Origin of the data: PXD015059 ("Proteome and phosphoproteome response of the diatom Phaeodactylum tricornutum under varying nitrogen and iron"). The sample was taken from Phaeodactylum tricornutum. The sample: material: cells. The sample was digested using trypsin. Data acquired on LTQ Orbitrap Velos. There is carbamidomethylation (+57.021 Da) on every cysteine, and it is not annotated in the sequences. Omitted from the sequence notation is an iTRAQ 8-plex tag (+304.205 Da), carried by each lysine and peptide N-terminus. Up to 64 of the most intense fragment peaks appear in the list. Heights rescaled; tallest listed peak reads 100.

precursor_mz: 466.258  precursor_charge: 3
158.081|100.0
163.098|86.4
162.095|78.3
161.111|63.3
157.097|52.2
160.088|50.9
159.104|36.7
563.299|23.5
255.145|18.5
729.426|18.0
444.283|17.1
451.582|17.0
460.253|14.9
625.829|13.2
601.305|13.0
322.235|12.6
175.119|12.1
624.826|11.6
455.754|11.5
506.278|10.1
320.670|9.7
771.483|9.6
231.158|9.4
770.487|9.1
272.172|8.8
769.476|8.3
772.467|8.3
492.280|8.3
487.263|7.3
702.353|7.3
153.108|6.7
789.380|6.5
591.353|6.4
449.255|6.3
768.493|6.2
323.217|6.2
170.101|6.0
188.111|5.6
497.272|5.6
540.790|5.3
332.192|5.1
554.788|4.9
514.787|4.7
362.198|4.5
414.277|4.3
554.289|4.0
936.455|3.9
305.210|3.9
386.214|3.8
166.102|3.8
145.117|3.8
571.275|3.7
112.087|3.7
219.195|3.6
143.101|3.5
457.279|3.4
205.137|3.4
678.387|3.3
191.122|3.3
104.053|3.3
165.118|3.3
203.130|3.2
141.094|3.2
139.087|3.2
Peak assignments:
175.12,y(1) +R
272.17,y(2) +P
386.21,y(3) +N
487.26,y(4) +T
601.31,y(5) +N
702.35,y(6) +T
789.38,y(7) +S
936.46,y(8) +F
231.16,b(1) 2+ +R
455.75,b(5) 2+
506.28,b(6) 2+ +T
563.30,b(7) 2+ +N
255.15,y(2)-NH3
591.35,b(2)-NH3
678.39,b(3)-NH3
497.27,b(6)-H2O 2+
554.29,b(7)-H2O 2+
554.79,b(7)-NH3 2+
460.25,p-H2O 3+
112.09,imm(R-NH3)
305.21,whole tag
Top candidate: RFSTNTNPR (0.99)
Modifications: only the fixed ones
Chemical formula: C52[13C]7H97N20[15N]O18
Monoisotopic mass: 1395.7526 Da
Explained intensity: 20%
Species: Phaeodactylum tricornutum
Measured neutral mass: 1395.752 Da
Stretches of unproven order: none